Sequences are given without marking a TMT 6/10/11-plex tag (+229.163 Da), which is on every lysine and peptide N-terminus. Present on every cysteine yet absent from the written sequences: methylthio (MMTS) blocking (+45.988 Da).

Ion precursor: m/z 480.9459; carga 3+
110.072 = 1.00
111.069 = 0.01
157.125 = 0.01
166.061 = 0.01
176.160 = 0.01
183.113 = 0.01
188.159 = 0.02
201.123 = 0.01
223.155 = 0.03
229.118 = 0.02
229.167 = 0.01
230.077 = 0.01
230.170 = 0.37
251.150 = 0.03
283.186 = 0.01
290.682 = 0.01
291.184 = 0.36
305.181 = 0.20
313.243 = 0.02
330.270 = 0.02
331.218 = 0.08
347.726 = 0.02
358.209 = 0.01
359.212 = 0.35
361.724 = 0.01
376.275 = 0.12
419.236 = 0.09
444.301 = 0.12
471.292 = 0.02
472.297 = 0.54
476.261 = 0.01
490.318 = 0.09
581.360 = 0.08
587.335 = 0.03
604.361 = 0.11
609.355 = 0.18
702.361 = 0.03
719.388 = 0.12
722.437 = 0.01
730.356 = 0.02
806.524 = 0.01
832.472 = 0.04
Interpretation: ELHLDNNK
Match confidence: 99%
Modifications: only the fixed ones
Elemental formula: C57[13C]8H107N15[15N]2O19
Intensity explained: 86%
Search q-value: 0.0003
Precursor neutral mass: 1439.816 Da
Residues the ladder does not order: none
Matched peaks: 110.072 imm H; 472.297 b2; 230.170 tag ion; 359.212 b1; 305.181 b3(2+); 609.355 b3; 719.388 y4; 376.275 y1; 444.301 a2; 604.361 y3; 490.318 y2; 419.236 b5(2+); 581.360 a3; 331.218 a1; 832.472 y5; 251.150 int. LH; 702.361 y4-NH3; 223.155 int. LH-CO; 587.335 y3-NH3; 229.118 int. LD; 476.261 b6(2+); 361.724 b4(2+); 230.077 int. DN; 722.437 b4; 201.123 int. LD-CO

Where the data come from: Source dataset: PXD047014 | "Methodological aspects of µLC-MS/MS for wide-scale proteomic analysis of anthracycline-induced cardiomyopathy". The biological material was derived from Oryctolagus cuniculus. The study tests whether microflow LC-MS/MS can replace nanoflow LC-MS/MS for deep TMT-based proteomics, applied to rabbit left ventricular myocardium from severe daunorubicin-induced cardiomyopathy. Three daunorubicin-treated and three saline control rabbits were TMT-labelled, pooled, and analysed after 1D or 2D (high-pH fractionation) separation. Sample details: strain: New Zealand White; material: left ventricular myocardium; tmt channels: daunorubicin-treated and saline control, 3 animals each. The digesting enzyme was trypsin. Mass spectrometer: Q Exactive. Fragmentation method: HCD.